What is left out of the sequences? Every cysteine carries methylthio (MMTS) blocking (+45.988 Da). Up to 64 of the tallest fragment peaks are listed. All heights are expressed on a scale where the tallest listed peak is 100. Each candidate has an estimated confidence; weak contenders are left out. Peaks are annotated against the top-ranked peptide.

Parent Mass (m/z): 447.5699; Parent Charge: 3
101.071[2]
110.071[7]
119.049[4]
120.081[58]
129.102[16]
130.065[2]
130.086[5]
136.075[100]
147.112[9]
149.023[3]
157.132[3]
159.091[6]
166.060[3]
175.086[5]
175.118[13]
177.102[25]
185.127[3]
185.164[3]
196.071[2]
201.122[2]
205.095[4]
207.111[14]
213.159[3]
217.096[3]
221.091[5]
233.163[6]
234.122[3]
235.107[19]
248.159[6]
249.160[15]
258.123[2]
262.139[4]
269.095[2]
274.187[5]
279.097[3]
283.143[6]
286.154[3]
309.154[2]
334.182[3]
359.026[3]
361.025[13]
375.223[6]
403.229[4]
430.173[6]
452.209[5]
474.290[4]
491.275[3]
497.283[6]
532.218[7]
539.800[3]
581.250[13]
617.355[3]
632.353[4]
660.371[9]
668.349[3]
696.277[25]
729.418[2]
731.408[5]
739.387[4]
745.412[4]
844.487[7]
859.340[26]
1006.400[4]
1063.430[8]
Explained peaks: 175.118 y1 | 274.187 y2 | 403.229 y3 | 617.355 y5 | 745.412 y6 | 844.487 y7 | 491.275 y8^2 | 539.800 y9^2 | 235.107 a2 | 101.071 Imm-Q | 110.071 Imm-H | 120.081 Imm-F
Top candidate: DFPHVQTLEVR (confidence 99%)
Modifications: none
Chemical formula: C60H93N17O18
Precursor error: -0.4 ppm
From protein: Trafficking protein particle complex II-specific subunit 130 (TRS130, Q03660)
Protein positions: 145-155
Precursor neutral mass: 1339.688 Da

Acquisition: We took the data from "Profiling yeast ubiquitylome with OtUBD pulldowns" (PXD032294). Material from Saccharomyces cerevisiae was analysed. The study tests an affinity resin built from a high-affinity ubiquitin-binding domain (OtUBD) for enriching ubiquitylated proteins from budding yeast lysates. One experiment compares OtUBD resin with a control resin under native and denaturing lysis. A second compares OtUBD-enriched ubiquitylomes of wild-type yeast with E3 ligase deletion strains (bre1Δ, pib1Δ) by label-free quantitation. Sample conditions: material: whole cell lysate, affinity pulldown eluate; medium: YPD; time: mid-exponential phase. Proteins were subjected to digestion with trypsin. Spectrometer: Q Exactive.